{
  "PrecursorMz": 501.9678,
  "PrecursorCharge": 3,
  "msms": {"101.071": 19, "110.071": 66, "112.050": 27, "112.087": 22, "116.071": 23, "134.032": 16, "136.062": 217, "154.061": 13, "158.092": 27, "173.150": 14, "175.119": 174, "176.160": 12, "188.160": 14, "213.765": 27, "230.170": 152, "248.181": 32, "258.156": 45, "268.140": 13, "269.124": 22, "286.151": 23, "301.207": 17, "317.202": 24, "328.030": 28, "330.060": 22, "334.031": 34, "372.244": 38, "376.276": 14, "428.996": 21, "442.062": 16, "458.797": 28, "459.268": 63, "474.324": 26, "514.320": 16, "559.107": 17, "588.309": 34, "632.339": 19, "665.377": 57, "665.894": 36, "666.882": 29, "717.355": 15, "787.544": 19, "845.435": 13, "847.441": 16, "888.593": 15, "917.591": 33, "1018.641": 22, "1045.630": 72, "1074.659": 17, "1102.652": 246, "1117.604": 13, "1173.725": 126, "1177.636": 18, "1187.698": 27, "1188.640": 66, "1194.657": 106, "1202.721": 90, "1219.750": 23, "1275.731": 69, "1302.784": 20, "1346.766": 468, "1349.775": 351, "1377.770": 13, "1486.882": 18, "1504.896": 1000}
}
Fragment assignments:
101.071 → imm(Q)
112.087 → imm(R-NH3)
158.092 → y1-NH3
175.119 → y1
230.170 → intact tag
286.151 → y2-NH3
317.202 → b1
458.797 → b4++
459.268 → y4
588.309 → y5
717.355 → y6
787.544 → b3
1045.630 → b5
1074.659 → a6
1102.652 → b6
1187.698 → y8
First choice: (+229.16)-SLK(+229.16)EEGVQR
Reliability: 0.99
Mods: a TMT 6/10/11-plex tag on the N-terminus and a TMT 6/10/11-plex tag on K3 | Calculated monoisotopic mass: 1502.8822 Da | Precursor mass error: -0.4 ppm | Precursor neutral mass: 1502.882 Da | Order not fixed by the main ion series: L2-K3, V7-Q8

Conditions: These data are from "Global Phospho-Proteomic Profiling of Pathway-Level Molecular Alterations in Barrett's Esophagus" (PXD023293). Material from Homo sapiens was analysed. Conditions of this sample: material: esophageal biopsy; multiplexed: Barrett's esophagus, paired adjacent normal and non-Barrett's control biopsies. Peptides were generated by digestion with trypsin. Acquisition instrument: Q Exactive HF-X. Multiply charged fragments may be listed at their singly charged m/z, since the data were charge-deconvoluted.